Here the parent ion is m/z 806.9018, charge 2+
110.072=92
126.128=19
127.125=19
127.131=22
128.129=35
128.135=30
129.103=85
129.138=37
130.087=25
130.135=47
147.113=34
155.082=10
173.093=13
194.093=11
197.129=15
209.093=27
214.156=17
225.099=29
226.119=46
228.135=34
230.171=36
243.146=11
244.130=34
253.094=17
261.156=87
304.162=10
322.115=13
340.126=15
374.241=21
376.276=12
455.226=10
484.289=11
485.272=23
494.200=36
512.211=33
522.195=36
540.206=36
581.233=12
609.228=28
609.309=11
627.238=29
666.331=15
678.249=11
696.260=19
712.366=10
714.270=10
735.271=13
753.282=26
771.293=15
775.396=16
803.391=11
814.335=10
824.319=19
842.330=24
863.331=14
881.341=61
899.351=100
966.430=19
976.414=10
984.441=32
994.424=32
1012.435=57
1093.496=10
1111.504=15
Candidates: {"EASN[Deamidated]HSSGAGLVQINK": 0.99}
Modified residues: deamidation on N4
Elemental formula: C66H109N21O26
Monoisotopic mass: 1611.7853 Da
Bond coverage: 11 of 15
Taxon: Mus musculus
Residues whose order the peaks leave open: E1-H5
Peak annotations: imm. H = 110.07, y_1-H2O = 129.10, y_1-NH3 = 130.09, y_1 = 147.11, a_2 = 173.09, internal HS = 225.10, internal VQ = 228.14, y_2-H2O = 243.15, y_2-NH3 = 244.13, internal N[Deamidated]H = 253.09, y_2 = 261.16, internal SN[Deamidated]H-H2O = 322.12, internal SN[Deamidated]H = 340.13, y_3 = 374.24, y_4-H2O = 484.29, y_4-NH3 = 485.27, a_5 = 512.21, b_5-H2O = 522.20, b_5 = 540.21, b_6-H2O = 609.23, b_6 = 627.24, b_7-H2O = 696.26, b_7 = 714.27, b_8-H2O = 753.28, b_8 = 771.29, a_9 = 814.34, b_9-H2O = 824.32, b_9 = 842.33, b_10-H2O = 881.34, b_10 = 899.35, a_11 = 984.44, b_11-H2O = 994.42, b_11 = 1012.44, b_12-H2O = 1093.50, b_12 = 1111.50

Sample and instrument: Sample from Mus musculus.